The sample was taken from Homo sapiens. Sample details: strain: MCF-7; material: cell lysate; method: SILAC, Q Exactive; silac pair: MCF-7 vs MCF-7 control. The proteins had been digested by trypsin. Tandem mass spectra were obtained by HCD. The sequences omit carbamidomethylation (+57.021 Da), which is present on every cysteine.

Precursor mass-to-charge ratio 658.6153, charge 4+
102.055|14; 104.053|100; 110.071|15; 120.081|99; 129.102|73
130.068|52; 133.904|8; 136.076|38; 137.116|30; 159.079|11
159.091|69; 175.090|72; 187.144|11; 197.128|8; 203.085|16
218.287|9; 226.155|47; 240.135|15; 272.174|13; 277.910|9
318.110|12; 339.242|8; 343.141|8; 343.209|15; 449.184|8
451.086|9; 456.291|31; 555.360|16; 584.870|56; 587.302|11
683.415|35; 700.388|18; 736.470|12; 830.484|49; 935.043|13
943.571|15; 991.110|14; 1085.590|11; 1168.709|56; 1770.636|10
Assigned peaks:
| m/z | ion |
|---|---|
| 102.055 | immonium E |
| 104.053 | immonium M |
| 120.081 | immonium F |
| 159.091 | immonium W |
| 175.090 | a2 |
| 203.085 | b2 |
| 226.155 | internal-PK |
| 272.174 | y2 |
| 318.110 | b3 |
| 343.209 | y3 |
| 449.184 | internal-DFW |
| 456.291 | y4 |
| 555.360 | y5 |
| 584.870 | y10++ |
| 683.415 | y6 |
| 830.484 | y7 |
| 943.571 | y8 |
| 991.110 | y17++ |
| 1168.709 | y10 |
Sequence: MADFWLTEKDLIPKLFQVLAPR (0.99)
Modified residues: none | Elemental formula: C125H195N29O31S | Calculated monoisotopic mass: 2630.4295 Da | Protein: Large ribosomal subunit protein bL17m (MRPL17, Q9NRX2) | Residues: 75-96 | Residues the ladder does not order: M1-A2, F4-W5, L6-I12, P13-K14, P21-R22